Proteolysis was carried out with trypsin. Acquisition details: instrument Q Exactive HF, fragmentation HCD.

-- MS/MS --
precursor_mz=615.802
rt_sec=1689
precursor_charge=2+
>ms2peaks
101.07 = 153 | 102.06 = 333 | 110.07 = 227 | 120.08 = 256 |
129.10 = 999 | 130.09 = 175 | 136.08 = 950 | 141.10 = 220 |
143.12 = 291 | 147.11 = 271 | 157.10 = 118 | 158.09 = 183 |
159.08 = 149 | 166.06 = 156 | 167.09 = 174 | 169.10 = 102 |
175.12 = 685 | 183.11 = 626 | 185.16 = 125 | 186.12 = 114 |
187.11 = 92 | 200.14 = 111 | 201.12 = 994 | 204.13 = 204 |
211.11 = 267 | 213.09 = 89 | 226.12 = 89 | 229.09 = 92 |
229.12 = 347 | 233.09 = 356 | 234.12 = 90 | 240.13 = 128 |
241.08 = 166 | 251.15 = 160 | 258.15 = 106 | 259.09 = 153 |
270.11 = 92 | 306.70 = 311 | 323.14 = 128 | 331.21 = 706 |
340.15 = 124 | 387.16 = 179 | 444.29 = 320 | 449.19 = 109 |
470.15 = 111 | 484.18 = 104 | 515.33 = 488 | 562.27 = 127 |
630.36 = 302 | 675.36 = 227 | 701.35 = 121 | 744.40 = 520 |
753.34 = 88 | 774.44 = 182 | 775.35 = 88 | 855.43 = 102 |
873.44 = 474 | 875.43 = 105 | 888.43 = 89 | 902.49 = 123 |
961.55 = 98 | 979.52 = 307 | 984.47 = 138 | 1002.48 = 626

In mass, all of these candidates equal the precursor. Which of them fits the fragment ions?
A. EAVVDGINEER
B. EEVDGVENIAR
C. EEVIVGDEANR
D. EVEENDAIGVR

The answer is EVEENDAIGVR, option D. Matched b and y ions per candidate: 1 for A, 3 for B, 3 for C and 9 for D.

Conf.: 99%
Peak labels:
mz,ion
102.06,a1
129.10,internal-GV-CO
157.10,internal-GV
158.09,y1-NH3
175.12,y1
201.12,a2
211.11,b2-H2O
229.12,b2
241.08,internal-EE-H2O
259.09,internal-EE
331.21,y3
340.15,b3-H2O
444.29,y4
515.33,y5
630.36,y6
744.40,y7
855.43,y8-H2O
873.44,y8
984.47,y9-H2O
1002.48,y9